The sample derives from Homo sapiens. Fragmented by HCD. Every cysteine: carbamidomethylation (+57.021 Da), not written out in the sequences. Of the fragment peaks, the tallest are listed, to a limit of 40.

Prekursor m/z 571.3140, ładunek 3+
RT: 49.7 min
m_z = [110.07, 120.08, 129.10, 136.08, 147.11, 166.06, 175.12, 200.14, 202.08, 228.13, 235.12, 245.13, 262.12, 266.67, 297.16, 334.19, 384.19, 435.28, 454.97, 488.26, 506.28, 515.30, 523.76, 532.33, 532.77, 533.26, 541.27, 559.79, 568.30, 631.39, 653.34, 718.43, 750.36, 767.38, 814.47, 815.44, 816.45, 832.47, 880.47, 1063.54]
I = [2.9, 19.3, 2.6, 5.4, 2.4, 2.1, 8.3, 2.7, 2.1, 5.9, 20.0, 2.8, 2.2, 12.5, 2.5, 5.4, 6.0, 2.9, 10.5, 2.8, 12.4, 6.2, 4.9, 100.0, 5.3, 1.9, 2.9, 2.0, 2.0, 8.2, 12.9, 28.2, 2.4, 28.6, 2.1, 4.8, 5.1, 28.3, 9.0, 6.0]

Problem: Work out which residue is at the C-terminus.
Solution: Arginine [R].

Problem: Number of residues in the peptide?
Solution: 15 residues long.

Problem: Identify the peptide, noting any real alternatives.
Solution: PHVTAFNLNSVPFIR
Certainty: 0.99

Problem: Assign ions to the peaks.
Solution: y1 = 175.12, y3 = 435.28, y4 = 532.33, y4++ = 266.67, y5 = 631.39, y6 = 718.43, y7 = 832.47, b2 = 235.12, b3 = 334.19, b5 = 506.28, b6 = 653.34, b7 = 767.38, b7++ = 384.19, b8 = 880.47, b10++ = 541.27, y4-NH3 = 515.30, y7-H2O = 814.47, y7-NH3 = 815.44, b5-H2O = 488.26, b7-NH3 = 750.36, b10-H2O = 1063.54, b10-NH3++ = 532.77, internal NL-CO = 200.14, internal NS = 202.08, internal NL = 228.13, internal PF = 245.13, internal FN = 262.12, H immonium = 110.07, F immonium = 120.08, y7-NH3 iso1 = 816.45

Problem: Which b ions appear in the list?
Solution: b2, b3, b5, b6, b7, b8 and b10.

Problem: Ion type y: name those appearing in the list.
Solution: y1, y3, y4, y5, y6 and y7.